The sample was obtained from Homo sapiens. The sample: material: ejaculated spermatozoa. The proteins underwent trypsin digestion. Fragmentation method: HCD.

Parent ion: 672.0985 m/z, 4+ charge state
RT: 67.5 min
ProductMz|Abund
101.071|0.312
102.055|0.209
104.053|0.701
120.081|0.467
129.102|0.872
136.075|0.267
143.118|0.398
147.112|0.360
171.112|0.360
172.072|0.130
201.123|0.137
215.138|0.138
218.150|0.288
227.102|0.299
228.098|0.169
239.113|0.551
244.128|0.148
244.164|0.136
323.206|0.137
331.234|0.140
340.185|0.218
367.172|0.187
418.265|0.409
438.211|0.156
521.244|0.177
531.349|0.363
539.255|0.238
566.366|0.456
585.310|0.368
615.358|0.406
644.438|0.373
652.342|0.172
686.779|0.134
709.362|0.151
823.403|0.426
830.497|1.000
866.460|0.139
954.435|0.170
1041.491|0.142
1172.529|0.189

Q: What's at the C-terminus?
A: K, lysine.

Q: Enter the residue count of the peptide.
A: Residue count: 25.

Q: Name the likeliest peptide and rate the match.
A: THQATLGNMMDKLANTQGELLSIAK 0.99

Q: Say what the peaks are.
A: [(147.112, "y1"), (218.150, "y2"), (331.234, "y3"), (418.265, "y4"), (531.349, "y5"), (644.438, "y6"), (830.497, "y8"), (866.460, "y16^2"), (239.113, "b2"), (367.172, "b3"), (438.211, "b4"), (539.255, "b5"), (652.342, "b6"), (709.362, "b7"), (823.403, "b8"), (954.435, "b9"), (129.102, "y1-18"), (201.123, "y2-17"), (521.244, "b5-18"), (143.118, "LG-28 internal"), (171.112, "LG internal"), (172.072, "GN internal"), (215.138, "TL internal"), (244.128, "DK internal"), (101.071, "imm Q"), (102.055, "imm E"), (104.053, "imm M")]

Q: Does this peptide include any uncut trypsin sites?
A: Missed cleavages: 1; C-terminal to K12.

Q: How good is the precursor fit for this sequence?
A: Error +0.9 ppm vs. calculated m/z 672.0979.